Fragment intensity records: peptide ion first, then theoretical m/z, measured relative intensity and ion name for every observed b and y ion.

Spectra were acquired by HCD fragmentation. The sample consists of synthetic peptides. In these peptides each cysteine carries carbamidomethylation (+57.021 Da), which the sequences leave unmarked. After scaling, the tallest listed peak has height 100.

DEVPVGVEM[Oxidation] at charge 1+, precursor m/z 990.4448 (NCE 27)
(166.0532, 5) "y1"
(245.0768, 5) "b2"
(295.0958, 10) "y2"
(344.1452, 6) "b3"
(394.1642, 2) "y3"
(441.1980, 4) "b4"
(451.1857, 11) "y4"
(540.2664, 1) "b5"
(550.2542, 2) "y5"
(597.2878, 10) "b6"
(647.3069, 100) "y6"
(696.3563, 12) "b7"
(746.3753, 5) "y7"
(825.3989, 3) "b8"

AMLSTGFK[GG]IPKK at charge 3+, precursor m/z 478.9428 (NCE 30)
(147.1128, 16) "y1"
(203.0849, 49) "b2"
(275.2078, 6) "y2"
(316.1689, 4) "b3"
(372.2605, 70) "y3"
(437.7791, 8) "y6++"
(466.2898, 28) "y7++"
(485.3446, 17) "y4"
(516.8137, 53) "y8++"
(560.3297, 100) "y9++"
(616.8717, 87) "y10++"
(682.3920, 8) "y11++"
(727.4825, 24) "y5"
(874.5509, 15) "y6"
(931.5724, 39) "y7"
(1032.6200, 20) "y8"
(1119.6521, 15) "y9"

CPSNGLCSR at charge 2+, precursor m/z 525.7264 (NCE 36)
(175.1190, 48) "y1"
(262.1510, 17) "y2"
(345.1227, 8) "b3"
(422.1816, 29) "y3"
(445.7111, 17) "y8++"
(535.2657, 9) "y4"
(592.2872, 50) "y5"
(706.3301, 41) "y6"
(793.3621, 100) "y7"
(890.4149, 29) "y8"

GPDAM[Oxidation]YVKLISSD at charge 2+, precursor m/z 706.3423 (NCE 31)
(134.0448, 19) "y1"
(155.0815, 25) "b2"
(221.0768, 100) "y2"
(270.1085, 91) "b3"
(308.1089, 78) "y3"
(341.1456, 43) "b4"
(421.1929, 12) "y4"
(439.7075, 4) "b8++"
(488.1810, 33) "b5"
(496.2495, 23) "b9++"
(534.2770, 9) "y5"
(552.7916, 7) "b10++"
(596.3076, 6) "b11++"
(639.8235, 6) "b12++"
(651.2443, 17) "b6"
(662.3719, 69) "y6"
(677.8316, 15) "y12++"
(750.3127, 52) "b7"
(761.4404, 34) "y7"
(878.4077, 22) "b8"
(924.5037, 34) "y8"
(991.4918, 61) "b9"
(1071.5391, 25) "y9"
(1104.5758, 60) "b10"
(1142.5762, 16) "y10"
(1191.6078, 15) "b11"
(1257.6031, 15) "y11"

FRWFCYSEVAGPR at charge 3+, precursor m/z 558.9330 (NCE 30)
(175.1190, 13) "y1"
(250.1530, 3) "y5++"
(272.1717, 7) "y2"
(304.1768, 6) "b2"
(329.1932, 50) "y3"
(399.1812, 3) "b5++"
(400.2303, 100) "y4"
(480.7129, 2) "b6++"
(490.2561, 4) "b3"
(499.2987, 67) "y5"
(524.2289, 3) "b7++"
(628.3413, 42) "y6"
(637.3245, 25) "b4"
(715.3734, 60) "y7"
(797.3552, 30) "b5"
(878.4366, 15) "y8"
(960.4185, 17) "b6"
(1047.4506, 9) "b7"
(1176.4932, 33) "b8"

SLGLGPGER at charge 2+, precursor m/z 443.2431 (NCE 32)
(175.1190, 9) "y1"
(201.1234, 24) "b2"
(229.6215, 5) "y4++"
(258.1448, 22) "b3"
(361.1830, 2) "y3"
(458.2358, 16) "y4"
(515.2573, 51) "y5"
(628.3413, 11) "y6"
(685.3628, 100) "y7"

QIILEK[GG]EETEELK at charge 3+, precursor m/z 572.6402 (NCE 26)
(147.1128, 17) "y1"
(242.1499, 21) "b2"
(260.1969, 26) "y2"
(310.1685, 5) "y5++"
(355.2340, 6) "b3"
(389.2395, 9) "y3"
(518.2820, 17) "y4"
(549.2955, 3) "b8++"
(560.2800, 61) "y8++"
(597.3607, 7) "b5"
(619.3297, 66) "y5"
(624.8013, 43) "y9++"
(681.3434, 100) "y10++"
(728.8619, 10) "b11++"
(737.8854, 83) "y11++"
(748.3723, 70) "y6"
(794.4274, 6) "y12++"
(877.4149, 55) "y7"
(1119.5529, 14) "y8"
(1248.5955, 7) "y9"

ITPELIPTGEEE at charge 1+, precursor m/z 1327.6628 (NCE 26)
(441.2344, 4) "b4"
(463.1671, 1) "y4"
(554.3184, 20) "b5"
(661.2675, 100) "y6"
(667.4025, 27) "b6"
(774.3516, 9) "y7"
(887.4357, 1) "y8"
(1051.5670, 3) "b10"
(1113.5310, 16) "y10"
(1180.6096, 2) "b11"

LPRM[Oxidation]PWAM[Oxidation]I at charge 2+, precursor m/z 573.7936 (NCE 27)
(132.1019, 10) "y1"
(211.1441, 4) "b2"
(279.1373, 77) "y2"
(350.1744, 29) "y3"
(367.2452, 7) "b3"
(399.2100, 11) "b6++"
(434.7285, 50) "b7++"
(508.2462, 100) "b8++"
(514.2806, 24) "b4"
(517.2515, 76) "y8++"
(536.2537, 2) "y4"
(611.3334, 3) "b5"
(633.3065, 17) "y5"
(780.3419, 3) "y6"
(797.4127, 51) "b6"
(868.4498, 100) "b7"
(936.4430, 12) "y7"
(1015.4852, 19) "b8"
(1033.4957, 21) "y8"

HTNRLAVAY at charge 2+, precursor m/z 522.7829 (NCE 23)
(182.0812, 13) "y1"
(239.1139, 10) "b2"
(253.1183, 17) "y2"
(347.1932, 10) "b6++"
(352.1867, 3) "y3"
(396.7274, 55) "b7++"
(432.2459, 100) "b8++"
(509.2579, 1) "b4"
(622.3420, 2) "b5"
(693.3791, 8) "b6"
(792.4475, 16) "b7"
(806.4519, 12) "y7"
(863.4846, 10) "b8"
(907.4996, 17) "y8"

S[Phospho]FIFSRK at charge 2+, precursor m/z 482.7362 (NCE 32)
(147.1128, 2) "y1"
(269.1608, 2) "y4++"
(315.0740, 3) "b2"
(325.7029, 14) "y5++"
(390.2459, 17) "y3"
(399.2371, 4) "y6++"
(428.1581, 3) "b3"
(537.3143, 100) "y4"
(650.3984, 37) "y5"
(797.4669, 6) "y6"

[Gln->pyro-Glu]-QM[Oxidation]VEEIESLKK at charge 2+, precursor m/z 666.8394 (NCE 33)
(147.1128, 15) "y1"
(259.0747, 100) "b2"
(275.2078, 24) "y2"
(358.1431, 51) "b3"
(388.2918, 7) "y3"
(475.3239, 28) "y4"
(487.1857, 21) "b4"
(488.2715, 5) "y8++"
(537.8057, 10) "y9++"
(604.3665, 34) "y5"
(611.3234, 1) "y10++"
(616.2283, 14) "b5"
(717.4505, 35) "y6"
(729.3124, 4) "b6"
(846.4931, 43) "y7"
(975.5357, 38) "y8"
(1074.6041, 16) "y9"

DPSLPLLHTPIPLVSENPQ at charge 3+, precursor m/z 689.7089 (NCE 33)
(147.0764, 29) "y1"
(213.0870, 6) "b2"
(244.1292, 100) "y2"
(300.1190, 16) "b3"
(358.1721, 4) "y3"
(413.2031, 5) "b4"
(487.7689, 1) "b9++"
(510.2558, 3) "b5"
(592.8373, 3) "b11++"
(623.3399, 4) "b6"
(641.3637, 5) "b12++"
(697.9058, 4) "b13++"
(736.4240, 2) "b7"
(747.4399, 2) "b14++"
(873.4828, 2) "b8"
(883.4520, 2) "y8"
(974.5306, 3) "b9"
(1184.6674, 7) "b11"
(1394.8042, 1) "b13"